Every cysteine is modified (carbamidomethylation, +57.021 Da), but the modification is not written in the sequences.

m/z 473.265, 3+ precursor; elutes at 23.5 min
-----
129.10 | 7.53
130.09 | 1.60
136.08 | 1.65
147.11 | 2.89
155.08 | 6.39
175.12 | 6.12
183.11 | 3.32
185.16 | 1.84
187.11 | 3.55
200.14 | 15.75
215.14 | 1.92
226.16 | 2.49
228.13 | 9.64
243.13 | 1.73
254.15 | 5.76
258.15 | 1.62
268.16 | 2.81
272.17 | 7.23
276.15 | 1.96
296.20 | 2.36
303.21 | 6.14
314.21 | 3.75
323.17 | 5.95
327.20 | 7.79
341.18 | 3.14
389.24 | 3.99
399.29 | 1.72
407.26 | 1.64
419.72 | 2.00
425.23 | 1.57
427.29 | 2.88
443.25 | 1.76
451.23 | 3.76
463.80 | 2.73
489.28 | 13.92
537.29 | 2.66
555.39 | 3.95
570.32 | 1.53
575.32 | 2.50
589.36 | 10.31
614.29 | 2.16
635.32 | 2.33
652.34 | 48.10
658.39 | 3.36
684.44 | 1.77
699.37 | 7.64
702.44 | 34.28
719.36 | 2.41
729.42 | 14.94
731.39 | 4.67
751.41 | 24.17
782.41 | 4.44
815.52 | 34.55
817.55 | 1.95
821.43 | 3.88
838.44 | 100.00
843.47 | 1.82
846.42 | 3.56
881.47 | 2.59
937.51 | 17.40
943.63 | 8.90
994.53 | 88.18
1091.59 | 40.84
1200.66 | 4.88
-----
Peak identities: 175.12 -> y1 +R | 303.21 -> y2 +K | 489.28 -> y4 +GE | 652.34 -> y5 +Y | 751.41 -> y6 +V | 838.44 -> y7 +S | 419.72 -> y7^2+ | 937.51 -> y8 +V | 994.53 -> y9 +G | 1091.59 -> y10 +P | 228.13 -> b2 +NL | 327.20 -> b3 +V | 635.32 -> y5-NH3 | 537.29 -> y10-H2O^2+ | 200.14 -> a2 | 155.08 -> int(PG) | 187.11 -> int(VS) | 254.15 -> int(VPG) | 258.15 -> int(EK) | 341.18 -> int(PGVS) | 136.08 -> immonium Y
Leading candidate: NLVPGVSVYGEKR 99%
Modified residues: none | Elemental formula: C63H104N18O19 | Calculated monoisotopic mass: 1416.7725 Da | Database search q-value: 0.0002 | Source protein: rRNA 2'-O-methyltransferase fibrillarin (CHLRE_02g077300v5, A8IA86) | Position in protein: 104-116 | Observed mass: 1416.773 Da | Order not shown by the fragments: N1-L2, G10-E11

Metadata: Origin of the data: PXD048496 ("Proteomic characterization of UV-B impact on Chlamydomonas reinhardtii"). Source organism: Chlamydomonas reinhardtii. Recorded for this sample: material: cells, membrane-enriched pellet; treatment: UV-B; time: 16 h; medium: High Salt Medium. Protease used: trypsin. Run on Q Exactive HF.